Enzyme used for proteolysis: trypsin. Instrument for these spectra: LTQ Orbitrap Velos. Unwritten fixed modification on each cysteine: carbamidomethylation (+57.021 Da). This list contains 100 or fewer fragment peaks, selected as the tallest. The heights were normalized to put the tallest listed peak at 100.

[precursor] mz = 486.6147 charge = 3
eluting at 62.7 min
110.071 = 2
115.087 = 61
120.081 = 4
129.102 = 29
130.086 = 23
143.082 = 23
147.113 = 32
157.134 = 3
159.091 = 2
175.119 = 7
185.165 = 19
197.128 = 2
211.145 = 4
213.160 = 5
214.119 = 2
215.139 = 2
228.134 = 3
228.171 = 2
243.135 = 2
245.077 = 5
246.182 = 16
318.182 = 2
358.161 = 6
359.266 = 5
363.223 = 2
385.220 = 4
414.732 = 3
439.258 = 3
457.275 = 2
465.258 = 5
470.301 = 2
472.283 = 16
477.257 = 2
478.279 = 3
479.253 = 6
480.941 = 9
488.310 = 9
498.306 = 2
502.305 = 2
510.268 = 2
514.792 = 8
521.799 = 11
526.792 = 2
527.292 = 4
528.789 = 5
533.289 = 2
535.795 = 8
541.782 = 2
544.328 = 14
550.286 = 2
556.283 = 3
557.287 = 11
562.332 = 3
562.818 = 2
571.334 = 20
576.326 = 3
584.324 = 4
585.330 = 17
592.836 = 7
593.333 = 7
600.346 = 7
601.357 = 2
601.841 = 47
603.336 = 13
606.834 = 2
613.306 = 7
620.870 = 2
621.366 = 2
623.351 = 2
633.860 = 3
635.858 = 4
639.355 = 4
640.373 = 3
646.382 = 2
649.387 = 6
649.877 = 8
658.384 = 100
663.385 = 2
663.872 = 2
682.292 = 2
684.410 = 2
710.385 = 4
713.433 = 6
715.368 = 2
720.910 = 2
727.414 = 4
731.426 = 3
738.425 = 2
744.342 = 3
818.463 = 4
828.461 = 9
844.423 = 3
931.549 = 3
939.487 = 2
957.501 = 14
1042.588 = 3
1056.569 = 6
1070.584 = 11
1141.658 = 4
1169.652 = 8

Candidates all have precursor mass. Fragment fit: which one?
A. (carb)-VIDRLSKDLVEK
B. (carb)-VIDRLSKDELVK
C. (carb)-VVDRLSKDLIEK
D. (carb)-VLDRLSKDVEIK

Choice B ((carb)-VIDRLSKDELVK).

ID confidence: very likely, 90%
Peak annotations: a1 at 115.087; y1-H2O at 129.102; y1-NH3 at 130.086; b1 at 143.082; y1 at 147.113; int. LV-CO at 185.165; int. LV at 213.160; int. EL-CO at 215.139; a2 at 228.171; int. EL at 243.135; int. DE at 245.077; y2 at 246.182; int. DEL at 358.161; y3 at 359.266; y9+++ at 363.223; int. IDR at 385.220; y11+++ at 439.258; y8-H2O++ at 457.275; y4-H2O at 470.301; b8-NH3++ at 477.257; precursor-NH3+++ at 480.941; y4 at 488.310; int. IDRL at 498.306; b4-NH3 at 510.268; b4 at 527.292; b9-NH3++ at 541.782; y9++ at 544.328; b9++ at 550.286; y5-H2O at 585.330; y10-H2O++ at 592.836; y10-NH3++ at 593.333; y10++ at 601.841; y5 at 603.336; b10++ at 606.834; b5-NH3 at 623.351; b5 at 640.373; y11++ at 658.384; b6-NH3 at 710.385; b6 at 727.414; y6 at 731.426; y7 at 818.463; y8 at 931.549